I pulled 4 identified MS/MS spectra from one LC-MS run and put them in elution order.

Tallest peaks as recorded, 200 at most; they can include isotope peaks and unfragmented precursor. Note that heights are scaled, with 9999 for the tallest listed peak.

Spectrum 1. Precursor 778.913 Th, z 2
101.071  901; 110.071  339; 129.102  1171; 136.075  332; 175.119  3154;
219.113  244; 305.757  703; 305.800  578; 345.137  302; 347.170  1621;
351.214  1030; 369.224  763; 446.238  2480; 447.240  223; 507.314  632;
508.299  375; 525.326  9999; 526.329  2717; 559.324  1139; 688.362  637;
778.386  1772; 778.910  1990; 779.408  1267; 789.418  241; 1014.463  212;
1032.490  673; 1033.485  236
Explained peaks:
| m/z | ion |
|---|---|
| 101.071 | imm Q |
| 175.119 | y1 |
| 219.113 | b2 |
| 347.170 | b3 |
| 351.214 | int PPR |
| 446.238 | b4 |
| 447.240 | b4 M+1 |
| 507.314 | y4-H2O |
| 508.299 | y4-NH3 |
| 525.326 | y4 |
| 526.329 | y4 M+1 |
| 559.324 | b5 |
| 688.362 | b6 |
| 778.910 | precursor 2+ |
| 779.408 | precursor 2+ M+1 |
| 789.418 | b7 |
| 1032.490 | b9 |
| 1033.485 | b9 M+1 |
Peptide call: AFQVIETQDPPRR (confidence 99%)
Neutral mass: 1555.811 Da

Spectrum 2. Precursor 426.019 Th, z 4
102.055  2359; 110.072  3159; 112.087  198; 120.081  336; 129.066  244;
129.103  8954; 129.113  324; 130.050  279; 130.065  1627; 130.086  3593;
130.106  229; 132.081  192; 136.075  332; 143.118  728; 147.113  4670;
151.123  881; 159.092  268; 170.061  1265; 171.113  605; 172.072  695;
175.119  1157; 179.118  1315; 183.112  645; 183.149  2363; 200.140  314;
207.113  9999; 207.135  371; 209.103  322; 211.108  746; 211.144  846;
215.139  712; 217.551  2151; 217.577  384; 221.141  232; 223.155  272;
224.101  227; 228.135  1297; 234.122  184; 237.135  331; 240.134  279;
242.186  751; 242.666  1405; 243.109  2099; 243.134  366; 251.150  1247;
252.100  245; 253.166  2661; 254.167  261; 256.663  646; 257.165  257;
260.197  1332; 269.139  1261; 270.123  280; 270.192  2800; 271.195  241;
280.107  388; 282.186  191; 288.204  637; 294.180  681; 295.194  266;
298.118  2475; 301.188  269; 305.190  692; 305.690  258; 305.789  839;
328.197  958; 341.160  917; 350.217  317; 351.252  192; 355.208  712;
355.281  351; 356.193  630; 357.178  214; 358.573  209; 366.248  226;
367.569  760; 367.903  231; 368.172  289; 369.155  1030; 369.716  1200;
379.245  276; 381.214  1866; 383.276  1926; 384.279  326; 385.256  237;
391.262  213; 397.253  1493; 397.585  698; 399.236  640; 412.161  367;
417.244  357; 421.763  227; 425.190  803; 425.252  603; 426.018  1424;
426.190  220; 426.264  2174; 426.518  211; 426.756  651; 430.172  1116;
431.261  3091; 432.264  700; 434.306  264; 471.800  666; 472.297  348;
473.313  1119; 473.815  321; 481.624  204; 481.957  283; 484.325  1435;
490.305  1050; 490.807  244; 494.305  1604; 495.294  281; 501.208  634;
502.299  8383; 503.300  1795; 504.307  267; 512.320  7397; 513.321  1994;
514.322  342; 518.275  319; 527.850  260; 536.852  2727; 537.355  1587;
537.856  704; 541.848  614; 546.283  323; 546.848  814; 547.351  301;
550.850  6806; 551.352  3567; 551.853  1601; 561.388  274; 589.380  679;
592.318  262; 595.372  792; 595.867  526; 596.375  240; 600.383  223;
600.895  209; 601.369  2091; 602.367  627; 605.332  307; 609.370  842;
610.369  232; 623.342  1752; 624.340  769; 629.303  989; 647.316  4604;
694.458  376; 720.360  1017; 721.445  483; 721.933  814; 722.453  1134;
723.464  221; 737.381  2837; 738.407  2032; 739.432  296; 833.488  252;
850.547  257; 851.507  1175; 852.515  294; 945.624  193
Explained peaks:
| m/z | ion |
|---|---|
| 102.055 | imm E |
| 110.072 | imm H |
| 112.087 | imm R-NH3 |
| 129.066 | int AG |
| 129.103 | y1-H2O |
| 129.113 | imm R |
| 130.086 | y1-NH3 |
| 143.118 | int VA-CO |
| 147.113 | y1 |
| 171.113 | int VA |
| 172.072 | int GN |
| 183.149 | int PL-CO |
| 200.140 | int NL-CO |
| 211.144 | int PL |
| 215.139 | int LE-CO |
| 223.155 | int LH-CO |
| 228.135 | int NL |
| 237.135 | int HV |
| 242.186 | y2-H2O |
| 243.109 | int AGN |
| 243.134 | int LE |
| 251.150 | int LH |
| 253.166 | b2-NH3 |
| 254.167 | b2-NH3 M+1 |
| 256.663 | b4 2+ |
| 257.165 | b4 2+ M+1 |
| 260.197 | y2 |
| 270.192 | b2 |
| 271.195 | b2 M+1 |
| 301.188 | y6 2+ |
| 305.190 | b5 2+ |
| 305.690 | b5 2+ M+1 |
| 350.217 | int LHV |
| 355.281 | a3 |
| 356.193 | int AGNL |
| 366.248 | b3-NH3 |
| 367.569 | b9 3+ |
| 367.903 | b9 3+ M+1 |
| 369.716 | y7 2+ |
| 379.245 | int KLH |
| 383.276 | b3 |
| 384.279 | b3 M+1 |
| 397.253 | y11 3+ |
| 397.585 | y11 3+ M+1 |
| 399.236 | int RLE |
| 421.763 | precursor-NH3 4+ |
| 426.018 | precursor 4+ |
| 431.261 | y4 |
| 432.264 | y4 M+1 |
| 473.313 | b8-H2O 2+ |
| 473.815 | b8-H2O 2+ M+1 |
| 484.325 | a4 |
| 490.305 | y9 2+ |
| 490.807 | y9 2+ M+1 |
| 494.305 | b4-H2O |
| 495.294 | b4-NH3 |
| 502.299 | y5 |
| 503.300 | y5 M+1 |
| 504.307 | y5 M+2 |
| 512.320 | b4 |
| 513.321 | b4 M+1 |
| 514.322 | b4 M+2 |
| 541.848 | b9-H2O 2+ |
| 546.848 | y10 2+ |
| 547.351 | y10 2+ M+1 |
| 550.850 | b9 2+ |
| 551.352 | b9 2+ M+1 |
| 551.853 | b9 2+ M+2 |
| 589.380 | int PLKLH |
| 595.372 | y11 2+ |
| 600.383 | b10 2+ |
| 601.369 | y6 |
| 602.367 | y6 M+1 |
| 609.370 | b5 |
| 610.369 | b5 M+1 |
| 694.458 | a6 |
| 722.453 | b6 |
| 850.547 | b7 |
| 851.507 | y8 |
| 852.515 | y8 M+1 |
| 945.624 | b8-H2O |
Peptide call: LRLEPLKLHVAGNLK (confidence 99%)
Neutral mass: 1700.047 Da

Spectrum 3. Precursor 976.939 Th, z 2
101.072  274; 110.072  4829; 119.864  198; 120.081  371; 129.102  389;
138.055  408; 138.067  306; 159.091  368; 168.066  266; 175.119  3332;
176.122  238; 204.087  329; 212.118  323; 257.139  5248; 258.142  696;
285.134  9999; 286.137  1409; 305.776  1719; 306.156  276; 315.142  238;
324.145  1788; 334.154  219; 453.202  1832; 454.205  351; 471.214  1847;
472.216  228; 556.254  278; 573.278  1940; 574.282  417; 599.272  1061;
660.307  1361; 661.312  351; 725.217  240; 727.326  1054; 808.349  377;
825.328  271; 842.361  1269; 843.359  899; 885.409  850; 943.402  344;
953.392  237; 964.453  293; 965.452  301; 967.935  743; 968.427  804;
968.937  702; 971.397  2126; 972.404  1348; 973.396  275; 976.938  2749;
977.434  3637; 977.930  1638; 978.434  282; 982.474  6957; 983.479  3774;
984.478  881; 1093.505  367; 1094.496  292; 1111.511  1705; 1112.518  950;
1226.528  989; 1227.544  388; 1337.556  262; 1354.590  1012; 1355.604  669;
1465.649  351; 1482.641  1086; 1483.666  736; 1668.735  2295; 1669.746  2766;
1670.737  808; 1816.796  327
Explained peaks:
| m/z | ion |
|---|---|
| 101.072 | imm Q |
| 110.072 | imm H |
| 120.081 | imm F |
| 159.091 | imm W |
| 175.119 | y1 |
| 176.122 | y1 M+1 |
| 257.139 | a2 |
| 258.142 | a2 M+1 |
| 285.134 | b2 |
| 286.137 | b2 M+1 |
| 306.156 | int FW-CO |
| 315.142 | int WQ |
| 334.154 | int FW |
| 453.202 | b3-H2O |
| 454.205 | b3-H2O M+1 |
| 471.214 | b3 |
| 472.216 | b3 M+1 |
| 556.254 | y9 2+ |
| 573.278 | y4 |
| 574.282 | y4 M+1 |
| 599.272 | b4 |
| 660.307 | y5 |
| 661.312 | y5 M+1 |
| 727.326 | b5 |
| 825.328 | b6-NH3 |
| 842.361 | b6 |
| 843.359 | b6 M+1 |
| 885.409 | y7 |
| 943.402 | a7 |
| 953.392 | b7-H2O |
| 964.453 | y8-H2O |
| 965.452 | y8-NH3 |
| 967.935 | precursor-H2O 2+ |
| 971.397 | b7 |
| 972.404 | b7 M+1 |
| 976.938 | precursor 2+ |
| 977.434 | precursor 2+ M+1 |
| 977.930 | precursor 2+ M+2 |
| 978.434 | precursor 2+ M+3 |
| 982.474 | y8 |
| 983.479 | y8 M+1 |
| 984.478 | y8 M+2 |
| 1093.505 | y9-H2O |
| 1111.511 | y9 |
| 1112.518 | y9 M+1 |
| 1226.528 | y10 |
| 1337.556 | y11-NH3 |
| 1354.590 | y11 |
| 1355.604 | y11 M+1 |
| 1465.649 | y12-NH3 |
| 1482.641 | y12 |
| 1668.735 | y13 |
| 1669.746 | y13 M+1 |
| 1670.737 | y13 M+2 |
Peptide call: HFWQQDEPPQSPWDR (confidence 99%)
Neutral mass: 1951.863 Da

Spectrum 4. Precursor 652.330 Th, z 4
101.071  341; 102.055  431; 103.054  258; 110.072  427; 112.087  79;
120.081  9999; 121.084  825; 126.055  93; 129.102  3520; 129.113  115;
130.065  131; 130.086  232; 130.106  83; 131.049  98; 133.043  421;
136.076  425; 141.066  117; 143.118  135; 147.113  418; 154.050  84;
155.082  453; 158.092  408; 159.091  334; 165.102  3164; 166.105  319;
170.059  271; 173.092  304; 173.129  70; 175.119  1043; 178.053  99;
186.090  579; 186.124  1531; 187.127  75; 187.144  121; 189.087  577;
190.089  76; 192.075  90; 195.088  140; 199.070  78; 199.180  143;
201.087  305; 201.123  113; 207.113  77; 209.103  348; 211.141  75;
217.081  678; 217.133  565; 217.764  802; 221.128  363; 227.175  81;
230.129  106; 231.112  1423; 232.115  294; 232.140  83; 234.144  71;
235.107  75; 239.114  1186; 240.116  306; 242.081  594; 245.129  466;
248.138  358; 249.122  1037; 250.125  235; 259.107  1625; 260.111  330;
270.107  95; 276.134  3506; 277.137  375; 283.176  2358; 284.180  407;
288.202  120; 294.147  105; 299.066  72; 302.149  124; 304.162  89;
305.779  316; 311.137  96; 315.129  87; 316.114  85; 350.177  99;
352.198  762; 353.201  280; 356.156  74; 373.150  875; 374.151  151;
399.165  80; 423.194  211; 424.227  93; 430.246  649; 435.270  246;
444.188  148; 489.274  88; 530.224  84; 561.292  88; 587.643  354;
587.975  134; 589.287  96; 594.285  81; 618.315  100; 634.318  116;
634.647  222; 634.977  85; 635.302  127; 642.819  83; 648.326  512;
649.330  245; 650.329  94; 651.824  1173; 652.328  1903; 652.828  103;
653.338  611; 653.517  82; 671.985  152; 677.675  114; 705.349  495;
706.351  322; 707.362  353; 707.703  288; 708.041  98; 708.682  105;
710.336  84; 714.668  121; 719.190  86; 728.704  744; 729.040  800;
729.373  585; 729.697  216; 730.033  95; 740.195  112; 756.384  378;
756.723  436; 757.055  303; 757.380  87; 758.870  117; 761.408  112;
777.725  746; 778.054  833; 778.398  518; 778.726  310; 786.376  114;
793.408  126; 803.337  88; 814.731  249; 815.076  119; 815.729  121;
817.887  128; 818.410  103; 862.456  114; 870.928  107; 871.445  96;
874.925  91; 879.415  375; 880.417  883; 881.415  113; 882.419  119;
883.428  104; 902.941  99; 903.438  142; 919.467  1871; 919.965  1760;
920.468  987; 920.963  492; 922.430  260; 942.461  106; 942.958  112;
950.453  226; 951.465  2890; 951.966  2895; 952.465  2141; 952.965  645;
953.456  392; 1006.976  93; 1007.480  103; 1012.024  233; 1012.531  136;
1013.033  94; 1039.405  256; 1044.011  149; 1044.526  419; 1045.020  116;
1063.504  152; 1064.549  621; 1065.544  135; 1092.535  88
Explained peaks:
| m/z | ion |
|---|---|
| 101.071 | imm Q |
| 102.055 | imm E |
| 112.087 | imm R-NH3 |
| 120.081 | imm F |
| 121.084 | imm F M+1 |
| 129.113 | imm R |
| 133.043 | imm C(cam) |
| 136.076 | imm Y |
| 158.092 | y1-NH3 |
| 175.119 | y1 |
| 248.138 | a2 |
| 259.107 | b2-NH3 |
| 260.111 | b2-NH3 M+1 |
| 276.134 | b2 |
| 277.137 | b2 M+1 |
| 283.176 | int PGK |
| 284.180 | int PGK M+1 |
| 288.202 | y2 |
| 302.149 | int FPG |
| 430.246 | int FPGK |
| 435.270 | y3 |
| 634.647 | y15 3+ |
| 634.977 | y15 3+ M+1 |
| 652.328 | precursor 4+ |
| 728.704 | y18 3+ |
| 729.040 | y18 3+ M+1 |
| 729.373 | y18 3+ M+2 |
| 777.725 | y19 3+ |
| 778.054 | y19 3+ M+1 |
| 817.887 | y12 2+ |
| 902.941 | y14 2+ |
| 903.438 | y14 2+ M+1 |
| 919.467 | y15-CH4SO 2+ |
| 919.965 | y15-CH4SO 2+ M+1 |
| 920.468 | y15-CH4SO 2+ M+2 |
| 920.963 | y15-CH4SO 2+ M+3 |
| 942.461 | y15-H2O 2+ |
| 942.958 | y15-H2O 2+ M+1 |
| 951.465 | y15 2+ |
| 951.966 | y15 2+ M+1 |
| 952.465 | y15 2+ M+2 |
| 952.965 | y15 2+ M+3 |
| 1012.024 | y17-CH4SO 2+ |
| 1012.531 | y17-CH4SO 2+ M+1 |
| 1013.033 | y17-CH4SO 2+ M+2 |
| 1044.011 | y17 2+ |
| 1092.535 | y18 2+ |
Peptide call: FQFPGKPGIYTREELC(+57.02)TM(+15.99)FIR (confidence 90%)
Neutral mass: 2605.291 Da

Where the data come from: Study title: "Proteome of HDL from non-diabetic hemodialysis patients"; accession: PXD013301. The analysed material came from Homo sapiens. Experimental condition: material: HDL from plasma; clinical group: healthy control (potential kidney donor). Digestion: trypsin. The spectra were recorded on Q Exactive.